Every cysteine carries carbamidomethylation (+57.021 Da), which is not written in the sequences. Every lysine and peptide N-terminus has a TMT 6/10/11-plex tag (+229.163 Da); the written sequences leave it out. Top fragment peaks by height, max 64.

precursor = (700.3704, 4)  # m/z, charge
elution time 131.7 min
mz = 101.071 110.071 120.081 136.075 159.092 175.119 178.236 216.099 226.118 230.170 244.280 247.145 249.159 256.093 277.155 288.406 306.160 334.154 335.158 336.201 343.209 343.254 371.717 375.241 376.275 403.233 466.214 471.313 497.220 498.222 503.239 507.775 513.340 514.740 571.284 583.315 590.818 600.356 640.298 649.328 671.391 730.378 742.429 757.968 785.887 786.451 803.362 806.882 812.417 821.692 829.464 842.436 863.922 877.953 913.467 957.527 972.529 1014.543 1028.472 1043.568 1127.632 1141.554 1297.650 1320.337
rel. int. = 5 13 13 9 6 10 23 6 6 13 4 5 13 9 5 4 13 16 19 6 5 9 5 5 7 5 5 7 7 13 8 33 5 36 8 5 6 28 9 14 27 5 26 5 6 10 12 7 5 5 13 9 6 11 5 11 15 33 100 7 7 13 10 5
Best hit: IQEAASQGLQFVGVIPQYHCPAR
Assignment confidence: near certain, 99%
Other possibilities: none found
Modifications: only the fixed ones
Calculated monoisotopic mass: 2797.4537 Da
Share of listed intensity explained: 61%
Backbone bonds with an ion: 18 of 22
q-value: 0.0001
Protein: Raftlin, lipid raft linker 1 (RFTN1, A0ABI7YLI6)
Residues: 178-200
Taxon: Felis catus
Order not shown by the fragments: Q10-V12, G13-V14, P21-A22
Peak annotations: y1 (175.119), y3 (343.209), y4 (503.239), y5 (640.298), y6 (803.362), y7^2 (466.214), y8 (1028.472), y8^2 (514.740), y9 (1141.554), y9^2 (571.284), y11 (1297.650), y11^2 (649.328), b1 (343.254), b2 (471.313), b3 (600.356), b4 (671.391), b5 (742.429), b6 (829.464), b7 (957.527), b8 (1014.543), b9 (1127.632), internal SQ (216.099), internal PQ (226.118), internal FV (247.145), internal FVGV (403.233), imm(Q) (101.071), imm(H) (110.071), imm(F) (120.081), imm(Y) (136.075), tag ion (230.170)

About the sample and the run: The analysed material came from Felis catus. The sample: material: kidney medulla. Digest: trypsin. Note that the instrument was Orbitrap Fusion Lumos.